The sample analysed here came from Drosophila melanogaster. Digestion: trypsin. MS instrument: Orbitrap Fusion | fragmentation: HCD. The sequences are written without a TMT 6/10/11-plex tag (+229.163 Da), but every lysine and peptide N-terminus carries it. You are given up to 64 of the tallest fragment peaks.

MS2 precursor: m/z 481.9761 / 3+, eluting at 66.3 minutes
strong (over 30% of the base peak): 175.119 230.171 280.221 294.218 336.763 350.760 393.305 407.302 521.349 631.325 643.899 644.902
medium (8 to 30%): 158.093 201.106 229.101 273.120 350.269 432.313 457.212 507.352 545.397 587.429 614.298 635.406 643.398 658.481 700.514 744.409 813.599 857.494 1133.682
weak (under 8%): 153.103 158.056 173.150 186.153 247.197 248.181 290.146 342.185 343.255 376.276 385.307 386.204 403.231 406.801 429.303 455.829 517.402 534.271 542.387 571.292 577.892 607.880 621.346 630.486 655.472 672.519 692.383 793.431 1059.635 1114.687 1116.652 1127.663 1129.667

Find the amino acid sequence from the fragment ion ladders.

From precursor m/z 481.9761 and charge 3+, the neutral mass comes to 1442.906 Da.

y series, reading in from the C-terminus, initial value water plus a proton (19.018):
y1 175.119: +156.101 = R
y2 290.146: +115.027 = D
y3 403.231: +113.085 = L/I
y4 534.271: +131.040 = M
y5 631.325: +97.054 = P
y6 744.409: +113.084 = L/I
y7 857.494: +113.085 = L/I
Beyond the last y ion, up to the whole peptide (MH+): 586.42 = K(+229.16) with the terminal +229.16

b ions read from the N-terminal end; the starting point is a proton (1.007):
b1 587.429: +586.422 = K(+229.16) with the terminal +229.16
b2 700.514: +113.085 = L/I
b3 813.599: +113.085 = L/I

Calculated mass 1442.905 Da; matched peptide KIIPMLDR. The steps do not tell L from I, so the letters chosen there are not shown by the ladders.

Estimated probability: 99%
Peak identities:
ion	m/z
y1-NH3	158.093
y1	175.119
PM-CO internal	201.106
PM internal	229.101
whole tag	230.171
y2-NH3	273.120
y2	290.146
b1^2	294.218
IPM internal	342.185
b2^2	350.760
y3-NH3	386.204
y3	403.231
b3^2	407.302
b4^2	455.829
PMLD internal	457.212
b5^2	521.349
y4	534.271
b6^2	577.892
b1	587.429
y5-NH3	614.298
y5	631.325
b7^2	635.406
a2	672.519
b2	700.514
y6	744.409
b3	813.599
y7	857.494